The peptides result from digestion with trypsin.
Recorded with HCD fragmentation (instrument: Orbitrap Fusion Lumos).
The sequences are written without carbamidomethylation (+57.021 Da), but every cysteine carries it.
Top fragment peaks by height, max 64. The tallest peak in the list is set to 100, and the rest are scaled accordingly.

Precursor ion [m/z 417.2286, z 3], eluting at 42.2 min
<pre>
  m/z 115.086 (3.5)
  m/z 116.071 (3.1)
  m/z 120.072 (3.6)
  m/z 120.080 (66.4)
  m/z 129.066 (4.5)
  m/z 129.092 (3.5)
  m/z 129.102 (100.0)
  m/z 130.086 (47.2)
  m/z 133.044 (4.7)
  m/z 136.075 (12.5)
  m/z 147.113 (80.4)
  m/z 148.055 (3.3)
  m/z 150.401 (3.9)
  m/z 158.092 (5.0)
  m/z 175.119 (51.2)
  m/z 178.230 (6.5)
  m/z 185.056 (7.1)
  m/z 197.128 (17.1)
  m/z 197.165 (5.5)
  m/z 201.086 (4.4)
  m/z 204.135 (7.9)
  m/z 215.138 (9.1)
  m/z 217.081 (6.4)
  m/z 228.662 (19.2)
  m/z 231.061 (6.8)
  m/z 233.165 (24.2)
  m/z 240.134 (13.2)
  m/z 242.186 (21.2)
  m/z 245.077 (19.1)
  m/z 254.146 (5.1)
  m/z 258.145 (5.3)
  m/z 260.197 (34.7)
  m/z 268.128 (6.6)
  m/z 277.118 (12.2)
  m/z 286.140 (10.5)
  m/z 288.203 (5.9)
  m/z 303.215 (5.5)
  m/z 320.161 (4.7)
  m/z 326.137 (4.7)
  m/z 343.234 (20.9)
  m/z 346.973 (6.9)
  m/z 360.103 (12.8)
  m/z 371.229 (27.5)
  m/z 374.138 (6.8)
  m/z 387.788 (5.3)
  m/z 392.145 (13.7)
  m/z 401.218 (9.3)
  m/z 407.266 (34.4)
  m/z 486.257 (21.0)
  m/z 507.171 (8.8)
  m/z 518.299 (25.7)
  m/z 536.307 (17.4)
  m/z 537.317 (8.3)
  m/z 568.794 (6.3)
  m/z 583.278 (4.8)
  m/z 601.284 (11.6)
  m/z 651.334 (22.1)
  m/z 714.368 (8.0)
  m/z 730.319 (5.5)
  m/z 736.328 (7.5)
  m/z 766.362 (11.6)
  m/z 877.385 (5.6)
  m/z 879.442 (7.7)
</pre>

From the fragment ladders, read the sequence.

Charge 3+ and m/z 417.2286 put the neutral mass of the precursor at 1248.664 Da.

The y series goes from the C-terminus, and its starting value is water plus a proton (19.018):
y1 147.113: +128.095 = K
y2 260.197: +113.084 = L/I
y3 407.266: +147.069 = F
y4 536.307: +129.041 = E
y5 651.334: +115.027 = D
y6 766.362: +115.028 = D
y7 879.442: +113.080 = L/I
Step from the last y ion to MH+: 370.23 = a gap that this step does not resolve

The b ladder begins at 1.007 (a proton) and is read from the N-terminus:
b2 242.186: +241.179 = a mass that would fit K + L/I
b3 371.229: +129.043 = E
b ion 714.368: +343.139 = a gap that this step does not resolve

Combined: <gap 241.179>ELDDEFLK. These steps give only the mass of each gap. Each L may be isoleucine.

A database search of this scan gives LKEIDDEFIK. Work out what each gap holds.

Gap 241.179 -> LK (241.179)
Calculated mass 1248.660 Da; observed 1248.664 Da.

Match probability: 99%
Assigned peaks: 120.080 (imm(F)) | 129.102 (y1-H2O+) | 130.086 (y1-NH3+) | 147.113 (y1+) | 204.135 (y3++) | 217.081 (DE-CO internal) | 231.061 (DD internal) | 240.134 (KE-H2O internal) | 242.186 (b2+) | 245.077 (DE internal) | 258.145 (KE internal) | 260.197 (y2+) | 277.118 (EF internal) | 343.234 (a3+) | 360.103 (DDE internal) | 371.229 (b3+) | 392.145 (DEF internal) | 407.266 (y3+) | 486.257 (KEID internal) | 507.171 (DDEF internal) | 518.299 (y4-H2O+) | 536.307 (y4+) | 568.794 (y9++) | 651.334 (y5+) | 714.368 (b6+) | 766.362 (y6+) | 879.442 (y7+)